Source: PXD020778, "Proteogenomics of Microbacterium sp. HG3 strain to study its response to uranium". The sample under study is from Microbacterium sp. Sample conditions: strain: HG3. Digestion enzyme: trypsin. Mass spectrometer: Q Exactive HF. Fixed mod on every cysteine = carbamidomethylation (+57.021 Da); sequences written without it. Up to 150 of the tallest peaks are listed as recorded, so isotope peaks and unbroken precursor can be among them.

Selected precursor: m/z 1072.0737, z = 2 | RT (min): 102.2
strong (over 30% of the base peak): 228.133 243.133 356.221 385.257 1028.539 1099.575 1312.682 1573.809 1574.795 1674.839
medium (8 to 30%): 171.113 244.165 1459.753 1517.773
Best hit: ELIITGGFNVAPTEVENALR
Confidence in the match: 0.90
Modified residues: none
Elemental formula: C95H155N25O31
Matched intensity: 58%
Precursor neutral mass: 2142.133 Da
Order not fixed by the main ion series: E1-L2, N9-V10, P12-R20
Interpreted peaks: y9 at 1028.539; y10 at 1099.575; y12 at 1312.682; y13 at 1459.753; y15 at 1573.809; y16 at 1674.839; b2 at 243.133; b3 at 356.221; VA internal at 171.113